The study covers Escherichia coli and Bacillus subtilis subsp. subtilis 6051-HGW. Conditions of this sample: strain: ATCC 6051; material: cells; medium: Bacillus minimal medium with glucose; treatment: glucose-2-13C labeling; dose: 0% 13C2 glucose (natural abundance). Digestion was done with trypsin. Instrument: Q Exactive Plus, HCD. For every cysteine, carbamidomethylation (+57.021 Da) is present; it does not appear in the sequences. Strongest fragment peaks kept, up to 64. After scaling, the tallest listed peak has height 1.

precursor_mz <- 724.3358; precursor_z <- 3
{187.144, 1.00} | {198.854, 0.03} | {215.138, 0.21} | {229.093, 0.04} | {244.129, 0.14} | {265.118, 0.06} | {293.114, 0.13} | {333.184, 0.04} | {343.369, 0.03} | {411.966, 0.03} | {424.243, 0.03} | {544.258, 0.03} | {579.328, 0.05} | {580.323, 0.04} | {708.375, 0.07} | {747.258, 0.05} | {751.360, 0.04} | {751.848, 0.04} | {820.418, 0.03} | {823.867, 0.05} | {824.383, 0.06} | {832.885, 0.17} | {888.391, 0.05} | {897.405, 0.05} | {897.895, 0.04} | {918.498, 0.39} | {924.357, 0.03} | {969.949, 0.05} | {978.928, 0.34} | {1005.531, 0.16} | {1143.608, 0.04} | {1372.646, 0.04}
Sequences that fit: {"TLYEYEDDHSPIEFVTGR": "99%"}
Modified residues: none
Calculated mass: 2169.9855 Da
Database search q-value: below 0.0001
Source protein: GTP pyrophosphokinase YjbM (yjbM, O31611)
Organism: Bacillus subtilis
Neutral mass: 2169.986 Da
Ions assigned: 187.144 [a(2)] | 215.138 [b(2)] | 265.118 [internal-YE-CO] | 293.114 [internal-YE] | 333.184 [y(3)] | 579.328 [y(5)] | 708.375 [y(6)] | 751.360 [y(13)^2+] | 823.867 [y(14)-H2O^2+] | 824.383 [y(14)-NH3^2+] | 832.885 [y(14)^2+] | 888.391 [y(15)-H2O^2+] | 897.405 [y(15)^2+] | 918.498 [y(8)] | 978.928 [y(16)^2+] | 1005.531 [y(9)] | 1372.646 [y(12)]